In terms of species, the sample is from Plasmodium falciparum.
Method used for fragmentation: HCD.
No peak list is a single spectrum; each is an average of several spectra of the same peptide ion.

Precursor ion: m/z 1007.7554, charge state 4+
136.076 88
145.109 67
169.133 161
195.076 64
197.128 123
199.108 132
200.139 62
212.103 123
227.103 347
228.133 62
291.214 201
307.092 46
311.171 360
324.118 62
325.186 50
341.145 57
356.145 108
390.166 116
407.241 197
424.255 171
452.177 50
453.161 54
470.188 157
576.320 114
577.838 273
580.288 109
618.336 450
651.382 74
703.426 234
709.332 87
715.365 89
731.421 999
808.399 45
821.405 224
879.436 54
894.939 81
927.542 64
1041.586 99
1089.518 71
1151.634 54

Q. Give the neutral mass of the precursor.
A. The neutral mass is 4026.992 Da, from (m/z − 1.00728) × 4.

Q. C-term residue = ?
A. The residue is lysine (K).

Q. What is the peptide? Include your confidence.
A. (+144.10)-VYPNIPVNLLNPEENPEYFPDYDK(+144.10)AVEC(+57.02)EK(+144.10) (99%)

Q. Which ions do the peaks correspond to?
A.
  291.21 y1
  580.29 y3
  709.33 y4
  808.40 y5
  879.44 y6
  1151.63 y7
  576.32 y7²⁺
  715.37 y9²⁺
  821.41 y11²⁺
  894.94 y12²⁺
  1089.52 y15²⁺
  407.24 b2
  618.34 b4
  731.42 b5
  927.54 b7
  1041.59 b8
  703.43 a5
  169.13 int(PV-CO)
  197.13 int(PV)
  199.11 int(PE-CO)
  200.14 int(NI-CO)
  212.10 int(PN)
  227.10 int(PE)
  228.13 int(NI)
  311.17 int(PVN)
  325.19 int(PNI)
  341.15 int(NPE)
  356.15 int(PEE)
  390.17 int(PEY)
  424.26 int(NIPV)
  470.19 int(NPEE)
  651.38 int(PVNLLN)
  136.08 imm Y
  145.11 intact tag

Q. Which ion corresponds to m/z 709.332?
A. m/z 709.332 is due to y4, that is, the last 4 residues (ECEK), charge 1+.

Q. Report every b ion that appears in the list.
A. b2, b4, b5, b7 and b8.

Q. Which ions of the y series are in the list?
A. y1, y3, y4, y5, y6, y7, y9, y11, y12 and y15.